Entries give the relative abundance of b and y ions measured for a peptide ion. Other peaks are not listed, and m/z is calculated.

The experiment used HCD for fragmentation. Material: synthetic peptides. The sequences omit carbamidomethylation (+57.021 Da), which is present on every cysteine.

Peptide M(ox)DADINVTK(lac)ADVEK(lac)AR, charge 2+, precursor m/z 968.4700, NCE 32
  pic 175.12 / 2390 = y1
  pic 246.16 / 1567 = y2
  pic 263.07 / 3057 = b2
  pic 334.11 / 2769 = b3
  pic 446.27 / 1237 = y3
  pic 449.13 / 10000 = b4
  pic 562.22 / 1777 = b5
  pic 575.31 / 1208 = y4
  pic 674.38 / 2832 = y5
  pic 676.26 / 1041 = b6
  pic 681.32 / 204 = b12 2+
  pic 775.33 / 1591 = b7
  pic 789.41 / 1051 = y6
  pic 860.45 / 5552 = y7
  pic 876.38 / 341 = b8
  pic 1060.56 / 2285 = y8
  pic 1161.61 / 8696 = y9
  pic 1260.68 / 2676 = y10
  pic 1374.72 / 6567 = y11
  pic 1487.81 / 1039 = y12
  pic 1602.83 / 453 = y13

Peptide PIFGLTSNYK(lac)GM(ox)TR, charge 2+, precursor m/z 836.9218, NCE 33
  pic 175.12 / 1772 = y1
  pic 211.14 / 10000 = b2
  pic 276.17 / 682 = y2
  pic 358.21 / 1879 = b3
  pic 415.23 / 4502 = b4
  pic 423.20 / 272 = y3
  pic 480.22 / 2388 = y4
  pic 528.32 / 1158 = b5
  pic 573.27 / 240 = y9 2+
  pic 629.37 / 402 = b6
  pic 680.34 / 2072 = y5
  pic 716.40 / 243 = b7
  pic 830.44 / 1136 = b8
  pic 843.40 / 1841 = y6
  pic 957.45 / 1813 = y7
  pic 1044.48 / 4587 = y8
  pic 1145.53 / 7070 = y9
  pic 1258.61 / 1514 = y10
  pic 1315.63 / 5112 = y11
  pic 1462.70 / 5791 = y12
  pic 1575.78 / 699 = y13

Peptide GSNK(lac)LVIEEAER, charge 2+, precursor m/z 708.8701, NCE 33
  pic 145.06 / 403 = b2
  pic 175.12 / 5254 = y1
  pic 259.10 / 428 = b3
  pic 304.16 / 545 = y2
  pic 375.20 / 1624 = y3
  pic 459.22 / 3174 = b4
  pic 504.24 / 1770 = y4
  pic 557.29 / 525 = b10 2+
  pic 572.30 / 1005 = b5
  pic 633.28 / 10000 = y5
  pic 671.37 / 456 = b6
  pic 746.37 / 6206 = y6
  pic 845.44 / 7378 = y7
  pic 958.52 / 4141 = y8

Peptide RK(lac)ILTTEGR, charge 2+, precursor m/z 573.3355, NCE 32
  pic 175.12 / 6602 = y1
  pic 232.14 / 10000 = y2
  pic 361.18 / 560 = y3
  pic 470.31 / 641 = b3
  pic 495.28 / 433 = y8 2+
  pic 563.28 / 446 = y5
  pic 583.39 / 524 = b4
  pic 676.36 / 1298 = y6
  pic 684.44 / 824 = b5
  pic 785.49 / 997 = b6
  pic 789.45 / 735 = y7
  pic 914.53 / 5337 = b7
  pic 971.55 / 1333 = b8
  pic 989.56 / 2642 = y8

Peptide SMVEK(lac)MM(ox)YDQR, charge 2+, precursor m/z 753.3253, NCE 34
  pic 175.12 / 2510 = y1
  pic 219.08 / 8633 = b2
  pic 303.18 / 10000 = y2
  pic 318.15 / 1866 = b3
  pic 418.20 / 1465 = y3
  pic 447.19 / 422 = b4
  pic 530.23 / 516 = y7 2+
  pic 581.27 / 2173 = y4
  pic 647.31 / 207 = b5
  pic 728.30 / 2705 = y5
  pic 859.34 / 4412 = y6
  pic 1059.46 / 2610 = y7
  pic 1188.50 / 2656 = y8
  pic 1287.57 / 1078 = y9

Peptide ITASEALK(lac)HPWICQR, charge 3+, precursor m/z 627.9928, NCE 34
  pic 175.12 / 4595 = y1
  pic 215.14 / 10000 = b2
  pic 286.18 / 264 = b3
  pic 303.18 / 785 = y2
  pic 373.21 / 1171 = b4
  pic 381.69 / 187 = y5 2+
  pic 502.25 / 294 = b5
  pic 573.29 / 931 = b6
  pic 690.86 / 792 = y10 2+
  pic 710.39 / 1338 = b12 2+
  pic 854.43 / 1345 = b14 2+
  pic 1306.68 / 611 = b11

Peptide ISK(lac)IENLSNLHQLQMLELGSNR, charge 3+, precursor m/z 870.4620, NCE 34
  pic 175.12 / 2389 = y1
  pic 201.12 / 1740 = b2
  pic 289.16 / 1033 = y2
  pic 376.19 / 643 = y3
  pic 379.21 / 528 = b6 2+
  pic 401.24 / 6094 = b3
  pic 433.22 / 4351 = y4
  pic 514.32 / 531 = b4
  pic 546.30 / 5068 = y5
  pic 643.37 / 309 = b5
  pic 675.34 / 4570 = y6
  pic 713.37 / 2769 = y12 2+
  pic 757.41 / 574 = b6
  pic 769.91 / 591 = y13 2+
  pic 788.43 / 3831 = y7
  pic 826.93 / 706 = y14 2+
  pic 870.45 / 3398 = y15 2+
  pic 919.47 / 5444 = y8
  pic 926.99 / 1838 = y16 2+
  pic 984.01 / 3152 = y17 2+
  pic 1047.53 / 6680 = y9
  pic 1048.53 / 10000 = y18 2+
  pic 1105.07 / 5391 = y19 2+
  pic 1160.61 / 7930 = y10
  pic 1184.65 / 239 = b10
  pic 1205.13 / 872 = y20 2+
  pic 1248.65 / 1304 = y21 2+
  pic 1288.67 / 8979 = y11
  pic 1425.73 / 7246 = y12
  pic 1538.81 / 1345 = y13
  pic 1652.85 / 958 = y14
  pic 1739.89 / 1196 = y15

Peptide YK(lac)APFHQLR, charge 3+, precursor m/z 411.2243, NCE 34
  pic 175.12 / 8364 = y1
  pic 277.16 / 4167 = y4 2+
  pic 288.20 / 1854 = y2
  pic 350.70 / 1471 = y5 2+
  pic 364.19 / 1842 = b2
  pic 399.22 / 5479 = y6 2+
  pic 416.26 / 5444 = y3
  pic 434.74 / 1500 = y7 2+
  pic 435.22 / 1915 = b3
  pic 534.80 / 224 = y8 2+
  pic 553.32 / 10000 = y4
  pic 679.34 / 191 = b5
  pic 700.39 / 6826 = y5
  pic 797.44 / 7148 = y6
  pic 868.48 / 974 = y7

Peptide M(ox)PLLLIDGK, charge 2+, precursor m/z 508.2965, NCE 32
  pic 147.11 / 2037 = y1
  pic 204.13 / 10000 = y2
  pic 245.10 / 2295 = b2
  pic 319.16 / 3064 = y3
  pic 358.18 / 2539 = b3
  pic 386.25 / 93 = y7 2+
  pic 432.25 / 3438 = y4
  pic 434.78 / 1289 = y8 2+
  pic 471.26 / 1493 = b4
  pic 545.33 / 3606 = y5
  pic 584.35 / 481 = b5
  pic 658.41 / 4944 = y6
  pic 697.43 / 129 = b6
  pic 771.50 / 2783 = y7
  pic 812.46 / 355 = b7
  pic 868.55 / 3027 = y8
  pic 869.48 / 96 = b8

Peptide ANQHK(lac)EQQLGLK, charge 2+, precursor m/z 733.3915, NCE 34
  pic 147.11 / 6597 = y1
  pic 186.09 / 2019 = b2
  pic 260.20 / 2842 = y2
  pic 314.15 / 1776 = b3
  pic 317.22 / 5283 = y3
  pic 430.30 / 2472 = y4
  pic 451.20 / 3306 = b4
  pic 576.82 / 5713 = y9 2+
  pic 651.32 / 3831 = b5
  pic 697.87 / 1819 = y11 2+
  pic 815.46 / 2834 = y7
  pic 908.42 / 3074 = b7
  pic 1015.58 / 10000 = y8
  pic 1036.48 / 3030 = b8
  pic 1152.64 / 5938 = y9